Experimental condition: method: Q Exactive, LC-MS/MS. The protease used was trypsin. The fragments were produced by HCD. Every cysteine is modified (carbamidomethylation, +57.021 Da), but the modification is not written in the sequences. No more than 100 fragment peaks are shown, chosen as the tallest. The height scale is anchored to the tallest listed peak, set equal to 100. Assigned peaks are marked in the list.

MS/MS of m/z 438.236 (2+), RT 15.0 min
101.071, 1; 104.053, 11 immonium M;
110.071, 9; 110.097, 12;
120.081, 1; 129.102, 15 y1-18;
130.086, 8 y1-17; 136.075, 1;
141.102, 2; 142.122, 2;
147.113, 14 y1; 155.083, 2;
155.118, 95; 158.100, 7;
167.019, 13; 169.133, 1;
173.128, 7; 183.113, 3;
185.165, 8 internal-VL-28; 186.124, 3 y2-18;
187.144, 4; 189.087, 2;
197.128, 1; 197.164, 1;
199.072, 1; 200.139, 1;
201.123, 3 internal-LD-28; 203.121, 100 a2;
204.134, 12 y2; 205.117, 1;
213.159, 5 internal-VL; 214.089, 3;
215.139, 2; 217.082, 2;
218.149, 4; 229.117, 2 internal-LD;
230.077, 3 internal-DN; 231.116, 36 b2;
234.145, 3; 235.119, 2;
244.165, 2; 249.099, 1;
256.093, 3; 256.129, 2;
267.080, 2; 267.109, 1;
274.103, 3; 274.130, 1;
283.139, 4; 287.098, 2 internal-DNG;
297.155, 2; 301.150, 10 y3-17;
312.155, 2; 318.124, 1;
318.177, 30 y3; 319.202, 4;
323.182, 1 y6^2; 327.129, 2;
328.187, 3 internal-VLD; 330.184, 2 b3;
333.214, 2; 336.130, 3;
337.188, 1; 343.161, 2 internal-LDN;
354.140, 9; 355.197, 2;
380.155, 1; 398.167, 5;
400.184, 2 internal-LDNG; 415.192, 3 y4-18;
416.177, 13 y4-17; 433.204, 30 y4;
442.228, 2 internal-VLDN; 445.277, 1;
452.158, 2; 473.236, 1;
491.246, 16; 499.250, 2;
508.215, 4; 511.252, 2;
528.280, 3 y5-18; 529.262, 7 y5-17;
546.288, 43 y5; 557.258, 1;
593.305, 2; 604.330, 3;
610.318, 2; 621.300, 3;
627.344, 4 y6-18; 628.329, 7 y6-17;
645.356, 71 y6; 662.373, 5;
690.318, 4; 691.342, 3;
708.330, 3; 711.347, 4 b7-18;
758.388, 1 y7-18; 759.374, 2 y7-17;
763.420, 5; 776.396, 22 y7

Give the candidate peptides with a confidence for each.
VMVLDNGK
Confidence: confident, 99%

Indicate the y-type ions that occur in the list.
y1, y2, y3, y4, y5, y6 and y7.

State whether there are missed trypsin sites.
Zero missed sites.

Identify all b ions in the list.
b2 and b3.

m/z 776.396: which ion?
m/z 776.396 is y7: the last 7 residues (MVLDNGK), charge 1+.